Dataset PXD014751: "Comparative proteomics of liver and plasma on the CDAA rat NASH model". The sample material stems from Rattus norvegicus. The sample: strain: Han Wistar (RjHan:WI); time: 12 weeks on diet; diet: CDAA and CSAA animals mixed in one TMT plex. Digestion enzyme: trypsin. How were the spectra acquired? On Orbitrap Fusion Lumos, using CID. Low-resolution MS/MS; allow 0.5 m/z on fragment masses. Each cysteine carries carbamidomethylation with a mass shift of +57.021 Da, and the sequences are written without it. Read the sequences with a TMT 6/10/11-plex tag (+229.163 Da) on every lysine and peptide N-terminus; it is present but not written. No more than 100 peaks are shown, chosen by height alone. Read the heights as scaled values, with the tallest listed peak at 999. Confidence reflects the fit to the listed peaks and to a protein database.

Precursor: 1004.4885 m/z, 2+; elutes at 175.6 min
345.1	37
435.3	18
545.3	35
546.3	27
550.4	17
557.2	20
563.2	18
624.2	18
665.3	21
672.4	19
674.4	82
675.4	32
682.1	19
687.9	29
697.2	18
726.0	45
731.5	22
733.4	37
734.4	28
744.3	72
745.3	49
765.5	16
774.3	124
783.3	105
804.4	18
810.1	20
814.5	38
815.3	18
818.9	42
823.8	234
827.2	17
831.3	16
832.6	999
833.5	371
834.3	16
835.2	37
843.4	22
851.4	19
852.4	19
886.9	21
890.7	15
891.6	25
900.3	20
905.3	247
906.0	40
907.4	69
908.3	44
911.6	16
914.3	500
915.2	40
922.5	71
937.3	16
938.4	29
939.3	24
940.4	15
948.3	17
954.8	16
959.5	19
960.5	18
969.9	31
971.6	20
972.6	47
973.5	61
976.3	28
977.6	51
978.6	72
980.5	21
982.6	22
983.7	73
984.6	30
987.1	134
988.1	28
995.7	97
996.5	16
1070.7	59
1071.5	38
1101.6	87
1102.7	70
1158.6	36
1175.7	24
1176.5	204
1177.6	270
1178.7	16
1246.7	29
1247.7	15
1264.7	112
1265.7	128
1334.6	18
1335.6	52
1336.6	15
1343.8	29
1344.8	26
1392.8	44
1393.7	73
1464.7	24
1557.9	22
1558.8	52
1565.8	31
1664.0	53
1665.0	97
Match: TTLEGTPATYQGDVYY [99%]
Modified residues: only the fixed ones; Elemental formula: C88[13C]4H135N18[15N]O31; Monoisotopic mass: 2006.9676 Da; Explained intensity: 42%; Bond coverage: 8 of 15; Organism: Rattus norvegicus; Peptide ends: one end was not made by the enzyme
Ions assigned: 345.1 = y2, 545.3 = b3, 674.4 = b4, 675.4 = b4 isotope, 731.5 = b5, 744.3 = y6, 814.5 = b6-H2O, 815.3 = b6-H2O isotope, 832.6 = b6, 833.5 = b6 isotope, 907.4 = y7, 908.3 = y7 isotope, 972.6 = a8, 982.6 = b8-H2O, 995.7 = precursor-H2O 2+, 1101.6 = b9, 1102.7 = b9 isotope, 1158.6 = y10-H2O, 1176.5 = y10, 1246.7 = b10-H2O, 1247.7 = b10-H2O isotope, 1264.7 = b10, 1392.8 = b11, 1558.8 = y14-H2O, 1664.0 = b14